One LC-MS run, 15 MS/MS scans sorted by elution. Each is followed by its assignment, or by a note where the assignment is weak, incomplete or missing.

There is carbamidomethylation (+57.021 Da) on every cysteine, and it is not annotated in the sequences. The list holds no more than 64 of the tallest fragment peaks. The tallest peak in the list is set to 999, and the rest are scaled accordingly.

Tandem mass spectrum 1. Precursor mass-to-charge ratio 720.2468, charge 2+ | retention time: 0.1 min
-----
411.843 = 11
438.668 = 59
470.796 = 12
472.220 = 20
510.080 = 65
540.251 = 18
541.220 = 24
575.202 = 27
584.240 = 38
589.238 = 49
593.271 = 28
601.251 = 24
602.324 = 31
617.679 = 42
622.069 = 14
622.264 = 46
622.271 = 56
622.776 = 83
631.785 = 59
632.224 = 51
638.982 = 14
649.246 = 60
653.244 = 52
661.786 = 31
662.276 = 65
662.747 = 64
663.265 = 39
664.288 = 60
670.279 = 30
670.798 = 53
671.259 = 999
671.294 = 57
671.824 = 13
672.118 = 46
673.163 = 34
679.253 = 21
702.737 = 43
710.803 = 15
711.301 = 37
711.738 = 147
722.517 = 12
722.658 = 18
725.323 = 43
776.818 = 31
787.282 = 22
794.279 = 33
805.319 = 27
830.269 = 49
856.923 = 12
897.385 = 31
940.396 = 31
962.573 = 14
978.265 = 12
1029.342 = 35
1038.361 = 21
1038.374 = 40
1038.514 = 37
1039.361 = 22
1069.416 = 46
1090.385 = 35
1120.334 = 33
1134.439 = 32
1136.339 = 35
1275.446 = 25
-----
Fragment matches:
  663.265 y5
  830.269 y6 +S[+79.9663]
  1136.339 b9
  679.253 b6-H3PO4
  794.279 b7-H3PO4
  1038.361 b9-H3PO4
  671.259 precursor-H3PO4 2+
  711.738 precursor-NH3 2+
  1039.361 b9-H3PO4 isotope
Putative IDs:
* RNTS[+79.9663]AS[+79.9663]DEDER	55%
* RNT[+79.9663]SAS[+79.9663]DEDER	25%
* RNT[+79.9663]S[+79.9663]ASDEDER	5%
Protein: Leucine-rich repeat flightless-interacting protein 1 (LRRFIP1, Q32MZ4)

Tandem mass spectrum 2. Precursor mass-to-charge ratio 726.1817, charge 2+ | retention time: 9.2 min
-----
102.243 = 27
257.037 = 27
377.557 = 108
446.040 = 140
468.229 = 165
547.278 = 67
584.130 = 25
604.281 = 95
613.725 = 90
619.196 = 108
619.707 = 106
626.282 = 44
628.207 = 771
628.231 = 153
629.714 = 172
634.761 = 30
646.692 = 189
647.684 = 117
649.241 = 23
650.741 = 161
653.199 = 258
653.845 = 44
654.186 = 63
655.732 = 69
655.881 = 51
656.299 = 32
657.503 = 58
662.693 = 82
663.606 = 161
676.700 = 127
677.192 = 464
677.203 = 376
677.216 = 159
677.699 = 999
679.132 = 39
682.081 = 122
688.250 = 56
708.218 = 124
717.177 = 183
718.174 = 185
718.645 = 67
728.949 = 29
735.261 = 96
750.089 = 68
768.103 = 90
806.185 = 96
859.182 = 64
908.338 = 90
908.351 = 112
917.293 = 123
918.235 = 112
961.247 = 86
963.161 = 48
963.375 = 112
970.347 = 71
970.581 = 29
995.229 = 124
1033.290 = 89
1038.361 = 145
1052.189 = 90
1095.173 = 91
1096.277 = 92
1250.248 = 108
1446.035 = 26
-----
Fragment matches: no ion series assigned
Putative IDs: none found

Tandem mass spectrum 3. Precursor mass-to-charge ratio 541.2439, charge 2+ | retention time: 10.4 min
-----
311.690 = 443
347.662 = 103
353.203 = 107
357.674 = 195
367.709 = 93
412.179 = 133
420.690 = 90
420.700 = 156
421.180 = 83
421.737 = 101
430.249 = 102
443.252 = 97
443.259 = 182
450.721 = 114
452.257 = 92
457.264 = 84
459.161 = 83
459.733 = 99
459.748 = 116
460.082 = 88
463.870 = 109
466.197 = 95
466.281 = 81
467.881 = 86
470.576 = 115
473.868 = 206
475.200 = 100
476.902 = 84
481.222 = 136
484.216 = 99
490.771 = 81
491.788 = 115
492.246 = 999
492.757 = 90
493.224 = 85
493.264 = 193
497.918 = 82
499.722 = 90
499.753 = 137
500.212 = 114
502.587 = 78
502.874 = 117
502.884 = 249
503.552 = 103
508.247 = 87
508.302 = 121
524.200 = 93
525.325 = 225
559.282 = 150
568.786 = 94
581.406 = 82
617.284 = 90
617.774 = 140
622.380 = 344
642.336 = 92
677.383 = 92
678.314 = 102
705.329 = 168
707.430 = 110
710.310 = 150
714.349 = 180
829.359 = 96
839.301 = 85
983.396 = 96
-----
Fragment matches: no ion series assigned
Putative IDs: none found

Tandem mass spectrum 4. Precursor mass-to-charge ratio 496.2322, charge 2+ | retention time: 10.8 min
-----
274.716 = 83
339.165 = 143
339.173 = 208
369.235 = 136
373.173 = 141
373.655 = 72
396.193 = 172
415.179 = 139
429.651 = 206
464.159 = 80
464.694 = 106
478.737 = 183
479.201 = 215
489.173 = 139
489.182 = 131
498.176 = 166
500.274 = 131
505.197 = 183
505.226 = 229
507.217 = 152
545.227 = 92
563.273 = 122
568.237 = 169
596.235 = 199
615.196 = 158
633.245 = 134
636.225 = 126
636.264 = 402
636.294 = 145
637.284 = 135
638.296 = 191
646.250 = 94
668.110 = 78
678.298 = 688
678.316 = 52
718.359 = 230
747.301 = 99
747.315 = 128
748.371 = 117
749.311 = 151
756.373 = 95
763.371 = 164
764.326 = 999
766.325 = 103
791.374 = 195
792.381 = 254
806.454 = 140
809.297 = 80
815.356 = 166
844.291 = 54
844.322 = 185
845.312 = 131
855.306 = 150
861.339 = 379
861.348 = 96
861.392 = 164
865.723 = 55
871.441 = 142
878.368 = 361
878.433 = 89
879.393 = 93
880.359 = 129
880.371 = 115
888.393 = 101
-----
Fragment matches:
  505.226 y4
  636.264 y5 +M
  764.326 y6 +Q
  878.368 y7 +N
  373.173 y3-NH3
  747.301 y6-NH3
  373.655 y6-H2O 2+
  861.339 y7-NH3
  339.165 b3-NH3
  489.173 internal-NQMD
Putative IDs:
* LNQMDQDK	90%
Protein: DNA replication licensing factor MCM2 (MCM2, P49736)

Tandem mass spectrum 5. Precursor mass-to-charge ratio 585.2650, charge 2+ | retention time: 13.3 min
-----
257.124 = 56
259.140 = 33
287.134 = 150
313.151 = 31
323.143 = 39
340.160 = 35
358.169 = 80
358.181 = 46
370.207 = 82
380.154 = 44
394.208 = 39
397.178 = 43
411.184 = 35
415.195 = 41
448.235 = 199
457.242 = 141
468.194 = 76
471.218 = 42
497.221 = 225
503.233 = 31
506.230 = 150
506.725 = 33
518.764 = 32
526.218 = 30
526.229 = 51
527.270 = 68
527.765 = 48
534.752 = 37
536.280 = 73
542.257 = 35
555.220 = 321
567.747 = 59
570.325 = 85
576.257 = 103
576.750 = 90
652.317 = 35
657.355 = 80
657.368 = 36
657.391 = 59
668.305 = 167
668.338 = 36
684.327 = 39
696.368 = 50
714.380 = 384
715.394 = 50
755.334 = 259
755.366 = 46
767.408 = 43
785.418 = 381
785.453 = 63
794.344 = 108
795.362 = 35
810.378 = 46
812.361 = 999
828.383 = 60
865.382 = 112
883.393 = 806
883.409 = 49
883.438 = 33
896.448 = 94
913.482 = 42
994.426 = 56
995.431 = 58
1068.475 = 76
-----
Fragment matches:
  468.194 y4
  555.220 y5 +S
  668.305 y6 +L
  755.334 y7 +S
  812.361 y8 +G
  883.393 y9 +A
  506.230 y10 2+ +Q
  1068.475 y11 +G
  287.134 b3 +TGQ
  358.169 b4 +A
  415.195 b5 +G
  370.207 y4-H3PO4
  457.242 y5-H3PO4
  570.325 y6-H3PO4
  657.355 y7-H3PO4
  714.380 y8-H3PO4
  794.344 y8-H2O
  785.418 y9-H3PO4
  865.382 y9-H2O
  913.482 y10-H3PO4
  994.426 y10-NH3
  497.221 y10-H2O 2+
  526.229 y11-NH3 2+
  340.160 b4-H2O
  397.178 b5-H2O
  684.327 b8-H2O
  828.383 b10-H3PO4
  259.140 a3
  536.280 precursor-H3PO4 2+
  576.257 precursor-H2O 2+
  576.750 precursor-NH3 2+
  257.124 internal-GQA
  995.431 y10-NH3 isotope
Putative IDs:
* TGQAGSLSGS[+79.9663]PK	90%

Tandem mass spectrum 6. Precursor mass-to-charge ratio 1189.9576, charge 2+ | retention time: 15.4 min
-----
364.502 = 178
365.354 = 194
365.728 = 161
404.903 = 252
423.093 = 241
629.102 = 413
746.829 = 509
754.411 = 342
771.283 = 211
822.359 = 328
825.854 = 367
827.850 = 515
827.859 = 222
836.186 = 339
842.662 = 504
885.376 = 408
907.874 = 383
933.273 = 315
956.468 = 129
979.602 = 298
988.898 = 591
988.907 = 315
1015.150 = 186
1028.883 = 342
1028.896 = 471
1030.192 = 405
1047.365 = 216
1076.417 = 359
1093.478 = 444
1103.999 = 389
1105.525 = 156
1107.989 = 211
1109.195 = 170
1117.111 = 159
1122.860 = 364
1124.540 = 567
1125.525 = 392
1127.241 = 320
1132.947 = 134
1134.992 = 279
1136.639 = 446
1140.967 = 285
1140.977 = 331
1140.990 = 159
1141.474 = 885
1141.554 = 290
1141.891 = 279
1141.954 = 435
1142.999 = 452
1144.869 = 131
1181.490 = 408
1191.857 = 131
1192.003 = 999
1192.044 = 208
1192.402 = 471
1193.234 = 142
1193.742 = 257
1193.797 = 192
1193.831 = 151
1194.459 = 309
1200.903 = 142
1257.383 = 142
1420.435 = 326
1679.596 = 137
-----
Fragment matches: no ion series assigned
Putative IDs: no confident match

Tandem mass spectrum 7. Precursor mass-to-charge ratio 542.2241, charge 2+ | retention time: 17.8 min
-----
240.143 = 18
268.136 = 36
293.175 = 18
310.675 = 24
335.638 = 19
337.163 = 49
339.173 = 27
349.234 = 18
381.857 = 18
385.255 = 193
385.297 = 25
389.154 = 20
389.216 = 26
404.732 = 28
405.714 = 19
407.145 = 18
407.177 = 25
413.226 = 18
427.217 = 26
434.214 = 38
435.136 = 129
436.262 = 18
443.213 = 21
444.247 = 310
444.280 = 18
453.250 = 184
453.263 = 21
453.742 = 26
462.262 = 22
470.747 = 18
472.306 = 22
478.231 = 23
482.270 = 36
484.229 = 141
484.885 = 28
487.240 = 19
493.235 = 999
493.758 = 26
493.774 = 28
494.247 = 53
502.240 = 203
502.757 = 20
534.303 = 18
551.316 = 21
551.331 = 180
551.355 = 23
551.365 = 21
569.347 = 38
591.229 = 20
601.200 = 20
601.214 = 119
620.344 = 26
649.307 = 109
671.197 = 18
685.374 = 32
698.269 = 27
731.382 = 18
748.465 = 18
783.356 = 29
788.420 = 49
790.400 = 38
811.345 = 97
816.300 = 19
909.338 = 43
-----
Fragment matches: no ion series assigned
Putative IDs: unidentified

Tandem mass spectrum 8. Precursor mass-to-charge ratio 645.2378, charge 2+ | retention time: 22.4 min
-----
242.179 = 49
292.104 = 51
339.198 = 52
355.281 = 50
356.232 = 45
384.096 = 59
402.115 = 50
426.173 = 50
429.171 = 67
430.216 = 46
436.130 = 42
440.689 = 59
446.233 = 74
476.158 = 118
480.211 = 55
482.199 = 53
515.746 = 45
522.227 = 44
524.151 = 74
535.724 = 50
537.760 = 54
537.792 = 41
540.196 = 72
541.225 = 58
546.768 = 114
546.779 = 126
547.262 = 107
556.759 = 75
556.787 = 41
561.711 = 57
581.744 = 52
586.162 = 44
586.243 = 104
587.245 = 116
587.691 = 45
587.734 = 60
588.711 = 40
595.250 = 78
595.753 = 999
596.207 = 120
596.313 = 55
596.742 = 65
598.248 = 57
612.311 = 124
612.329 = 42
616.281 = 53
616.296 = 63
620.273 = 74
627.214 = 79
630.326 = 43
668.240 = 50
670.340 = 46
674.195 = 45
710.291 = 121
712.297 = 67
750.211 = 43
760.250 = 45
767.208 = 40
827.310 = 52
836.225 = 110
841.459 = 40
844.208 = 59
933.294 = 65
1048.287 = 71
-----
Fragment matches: no ion series assigned
Putative IDs: none found

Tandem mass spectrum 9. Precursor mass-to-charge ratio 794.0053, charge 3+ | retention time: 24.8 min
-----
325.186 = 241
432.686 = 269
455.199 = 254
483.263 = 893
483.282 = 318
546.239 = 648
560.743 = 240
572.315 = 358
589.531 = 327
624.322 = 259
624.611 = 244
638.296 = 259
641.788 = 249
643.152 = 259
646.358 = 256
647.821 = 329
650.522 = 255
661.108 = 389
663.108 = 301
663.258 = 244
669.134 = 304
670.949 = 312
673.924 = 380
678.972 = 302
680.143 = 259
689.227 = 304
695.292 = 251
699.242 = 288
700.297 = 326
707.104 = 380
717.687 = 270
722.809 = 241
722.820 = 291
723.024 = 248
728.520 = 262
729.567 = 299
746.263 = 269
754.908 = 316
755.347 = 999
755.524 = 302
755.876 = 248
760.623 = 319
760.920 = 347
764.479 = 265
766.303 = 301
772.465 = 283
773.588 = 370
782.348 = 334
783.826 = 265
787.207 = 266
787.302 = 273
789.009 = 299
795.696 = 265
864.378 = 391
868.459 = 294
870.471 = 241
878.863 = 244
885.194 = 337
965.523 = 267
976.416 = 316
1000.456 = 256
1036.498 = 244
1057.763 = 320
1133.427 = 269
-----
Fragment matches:
  572.315 y6
  868.459 y9 +PAQ
  965.523 y10 +P
  483.263 y10 2+
  782.348 b7-H3PO4
  1133.427 b10-H3PO4
  699.242 b12-H2O 2+
Putative IDs:
* EHYPVSS[+79.9663]PSS[+79.9663]PSPPAQPGGVSR	20%
* EHYPVS[+79.9663]SPSS[+79.9663]PSPPAQPGGVSR	10%
* EHYPVSS[+79.9663]PSSPS[+79.9663]PPAQPGGVSR	10%
* EHYPVSS[+79.9663]PS[+79.9663]SPSPPAQPGGVSR	5%

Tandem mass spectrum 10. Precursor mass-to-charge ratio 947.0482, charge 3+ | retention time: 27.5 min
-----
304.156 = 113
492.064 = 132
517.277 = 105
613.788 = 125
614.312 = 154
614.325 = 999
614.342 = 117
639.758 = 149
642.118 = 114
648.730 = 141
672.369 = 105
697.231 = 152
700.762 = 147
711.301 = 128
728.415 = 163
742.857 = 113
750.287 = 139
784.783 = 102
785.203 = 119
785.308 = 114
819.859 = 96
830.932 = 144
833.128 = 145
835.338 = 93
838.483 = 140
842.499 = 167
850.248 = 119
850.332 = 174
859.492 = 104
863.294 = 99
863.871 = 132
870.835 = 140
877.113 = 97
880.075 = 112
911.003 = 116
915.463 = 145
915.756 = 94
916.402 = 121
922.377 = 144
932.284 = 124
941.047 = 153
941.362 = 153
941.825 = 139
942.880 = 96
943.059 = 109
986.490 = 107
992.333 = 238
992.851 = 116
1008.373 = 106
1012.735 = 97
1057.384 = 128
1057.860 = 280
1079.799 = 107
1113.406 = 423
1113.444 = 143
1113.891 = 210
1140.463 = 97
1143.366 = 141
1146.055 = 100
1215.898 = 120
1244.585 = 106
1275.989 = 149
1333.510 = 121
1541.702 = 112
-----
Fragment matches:
  517.277 y4
  614.325 y5 +P
  863.294 b14 2+
  992.333 b16 2+ +EE
  1113.406 b18 2+ +EL
  1275.989 b21 2+ +PVE
  613.788 y10-NH3 2+
  1541.702 y13-NH3
  941.047 precursor-H2O 3+
  941.362 precursor-NH3 3+
Putative IDs:
* S[+79.9663]QTTTERDS[+79.9663]DTDVEEEELPVENR	15%
* S[+79.9663]QTTTERDSDT[+79.9663]DVEEEELPVENR	10%
* S[+79.9663]QTT[+79.9663]TERDSDTDVEEEELPVENR	10%
* S[+79.9663]QTTT[+79.9663]ERDSDTDVEEEELPVENR	10%

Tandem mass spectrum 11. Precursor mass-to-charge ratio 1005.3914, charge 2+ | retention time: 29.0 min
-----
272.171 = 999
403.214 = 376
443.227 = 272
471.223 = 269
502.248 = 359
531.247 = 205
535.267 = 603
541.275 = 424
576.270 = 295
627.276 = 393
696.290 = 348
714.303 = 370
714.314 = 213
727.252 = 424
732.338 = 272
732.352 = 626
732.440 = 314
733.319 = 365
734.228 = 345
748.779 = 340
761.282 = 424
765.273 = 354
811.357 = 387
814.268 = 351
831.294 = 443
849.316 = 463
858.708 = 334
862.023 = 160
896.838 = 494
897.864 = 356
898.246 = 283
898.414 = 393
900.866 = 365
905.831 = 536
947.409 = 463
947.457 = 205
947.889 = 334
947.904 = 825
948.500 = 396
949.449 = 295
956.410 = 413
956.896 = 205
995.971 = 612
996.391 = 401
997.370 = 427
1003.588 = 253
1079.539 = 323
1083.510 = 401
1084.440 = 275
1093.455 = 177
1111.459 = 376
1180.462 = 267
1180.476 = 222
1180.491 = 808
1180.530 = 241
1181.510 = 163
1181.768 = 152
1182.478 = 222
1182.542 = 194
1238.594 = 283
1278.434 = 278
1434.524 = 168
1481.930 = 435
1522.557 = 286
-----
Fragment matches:
  272.171 y2 +PR
  403.214 y3 +M
  732.352 y6 +PTM
  1180.491 y10
  1434.524 y12 +SS[+79.9663]
  761.282 y13 2+ +S
  576.270 b6
  1278.434 b12
  471.223 b5-H2O
  1180.462 b12-H3PO4
  956.410 precursor-H3PO4 2+
  996.391 precursor-H2O 2+
Putative IDs:
* SLNSSSSS[+79.9663]PPSS[+79.9663]PTMMPR	40%
* SLNSSSS[+79.9663]SPPSS[+79.9663]PTMMPR	25%
* SLNSSSSS[+79.9663]PPS[+79.9663]SPTMMPR	15%
* SLNSSSS[+79.9663]SPPS[+79.9663]SPTMMPR	10%
Protein: Mitogen-activated protein kinase kinase kinase 21 (MAP3K21, Q5TCX8)

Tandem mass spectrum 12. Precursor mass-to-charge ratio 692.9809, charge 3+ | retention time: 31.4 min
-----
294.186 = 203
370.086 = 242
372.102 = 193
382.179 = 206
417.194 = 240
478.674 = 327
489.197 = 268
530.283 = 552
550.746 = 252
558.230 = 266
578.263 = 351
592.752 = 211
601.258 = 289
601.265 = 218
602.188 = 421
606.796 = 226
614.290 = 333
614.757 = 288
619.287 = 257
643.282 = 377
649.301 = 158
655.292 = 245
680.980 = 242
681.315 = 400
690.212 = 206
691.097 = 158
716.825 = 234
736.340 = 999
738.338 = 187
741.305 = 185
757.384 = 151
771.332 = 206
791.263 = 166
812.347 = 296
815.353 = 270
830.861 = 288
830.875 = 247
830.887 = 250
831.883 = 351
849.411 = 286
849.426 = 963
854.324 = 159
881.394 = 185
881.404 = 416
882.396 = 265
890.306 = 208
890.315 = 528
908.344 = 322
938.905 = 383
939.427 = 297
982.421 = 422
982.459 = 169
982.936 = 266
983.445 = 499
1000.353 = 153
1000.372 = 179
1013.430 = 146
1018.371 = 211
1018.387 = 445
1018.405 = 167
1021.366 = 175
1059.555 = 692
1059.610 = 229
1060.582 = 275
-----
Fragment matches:
  649.301 y5
  736.340 y6 +S
  849.426 y7 +L
  1059.555 y9 +PI
  530.283 y9 2+
  830.875 y13 2+
  881.394 y14 2+ +T
  938.905 y15 2+ +D
  982.421 y16 2+ +S
  417.194 b4
  890.315 b7 +TEY[+79.9663]
  1018.371 b8 +Q
  382.179 y3-NH3
  771.332 y12-H2O 2+
  1000.372 b8-H2O
  602.188 internal-TEY[+79.9663]Q
Putative IDs:
* LSDTTEY[+79.9663]QPILSSYSHR	99%
Protein: Regulation of nuclear pre-mRNA domain-containing protein 2 (RPRD2, Q5VT52)

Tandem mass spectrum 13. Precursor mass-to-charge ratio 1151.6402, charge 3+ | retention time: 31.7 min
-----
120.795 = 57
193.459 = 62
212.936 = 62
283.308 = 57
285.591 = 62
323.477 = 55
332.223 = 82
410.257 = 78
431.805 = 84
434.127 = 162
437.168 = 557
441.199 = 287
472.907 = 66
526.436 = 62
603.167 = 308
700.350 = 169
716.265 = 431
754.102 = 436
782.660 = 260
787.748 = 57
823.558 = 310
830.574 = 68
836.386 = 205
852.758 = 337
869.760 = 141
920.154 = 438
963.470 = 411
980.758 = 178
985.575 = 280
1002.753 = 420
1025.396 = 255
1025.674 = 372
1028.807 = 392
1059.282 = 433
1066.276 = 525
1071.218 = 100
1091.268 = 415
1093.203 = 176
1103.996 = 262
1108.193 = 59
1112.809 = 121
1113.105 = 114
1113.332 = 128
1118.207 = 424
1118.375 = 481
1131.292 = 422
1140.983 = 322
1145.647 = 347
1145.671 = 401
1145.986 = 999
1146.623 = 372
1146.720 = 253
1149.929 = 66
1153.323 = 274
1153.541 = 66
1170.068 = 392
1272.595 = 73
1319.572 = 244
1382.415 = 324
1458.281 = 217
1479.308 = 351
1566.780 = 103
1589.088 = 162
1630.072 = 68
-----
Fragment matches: no ion series assigned
Putative IDs: unassigned

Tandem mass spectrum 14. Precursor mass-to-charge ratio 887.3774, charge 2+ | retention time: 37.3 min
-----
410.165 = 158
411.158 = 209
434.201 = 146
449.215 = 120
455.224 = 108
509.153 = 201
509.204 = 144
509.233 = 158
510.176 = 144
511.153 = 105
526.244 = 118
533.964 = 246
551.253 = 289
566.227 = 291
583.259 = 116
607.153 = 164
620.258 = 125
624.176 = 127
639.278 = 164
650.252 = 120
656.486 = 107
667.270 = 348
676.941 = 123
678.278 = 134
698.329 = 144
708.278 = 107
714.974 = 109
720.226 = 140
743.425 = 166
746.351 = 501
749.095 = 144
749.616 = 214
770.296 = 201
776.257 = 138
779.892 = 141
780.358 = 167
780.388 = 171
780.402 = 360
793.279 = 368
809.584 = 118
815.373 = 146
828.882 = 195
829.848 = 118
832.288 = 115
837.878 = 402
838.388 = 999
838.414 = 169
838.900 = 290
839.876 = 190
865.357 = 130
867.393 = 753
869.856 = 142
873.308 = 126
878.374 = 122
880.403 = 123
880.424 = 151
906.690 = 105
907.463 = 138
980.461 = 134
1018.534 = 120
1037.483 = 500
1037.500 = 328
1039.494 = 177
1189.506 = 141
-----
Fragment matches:
  509.204 y4
  566.227 y5 +G
  667.270 y6 +T
  780.358 y7 +L
  867.393 y8 +S
  434.201 y8 2+
  980.461 y9 +L
  1037.500 y10 +G
  746.351 y14 2+
  829.848 y15 2+ +S[+79.9663]
  793.279 b7
  650.252 y6-NH3
  410.165 b4-H3PO4
  776.257 b7-NH3
  1189.506 b11-H2O
  837.878 precursor-H3PO4 2+
  878.374 precursor-NH3 2+
Putative IDs:
* NS[+79.9663]PEDLGLSLTGDSCK via the M+1 peak	90%

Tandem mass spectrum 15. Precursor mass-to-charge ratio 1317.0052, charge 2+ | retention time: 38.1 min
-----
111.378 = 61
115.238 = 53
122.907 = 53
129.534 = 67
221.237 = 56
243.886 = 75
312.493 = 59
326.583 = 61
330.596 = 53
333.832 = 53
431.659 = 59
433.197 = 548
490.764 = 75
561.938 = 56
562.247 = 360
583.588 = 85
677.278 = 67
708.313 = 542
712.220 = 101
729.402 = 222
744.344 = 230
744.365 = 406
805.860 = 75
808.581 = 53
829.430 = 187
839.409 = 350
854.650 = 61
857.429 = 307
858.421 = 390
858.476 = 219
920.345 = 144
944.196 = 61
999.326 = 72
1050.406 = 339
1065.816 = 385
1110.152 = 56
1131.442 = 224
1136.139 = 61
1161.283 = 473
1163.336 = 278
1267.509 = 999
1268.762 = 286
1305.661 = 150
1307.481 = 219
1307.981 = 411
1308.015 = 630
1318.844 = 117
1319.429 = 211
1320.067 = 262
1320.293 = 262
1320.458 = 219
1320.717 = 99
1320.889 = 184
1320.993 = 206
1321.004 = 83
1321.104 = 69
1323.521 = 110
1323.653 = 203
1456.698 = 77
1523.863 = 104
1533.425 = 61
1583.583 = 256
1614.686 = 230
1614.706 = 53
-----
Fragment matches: no ion series assigned
Putative IDs: no peptide assigned

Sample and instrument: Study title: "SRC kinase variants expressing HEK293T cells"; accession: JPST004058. The sample is from Homo sapiens. Proteins were subjected to digestion with trypsin.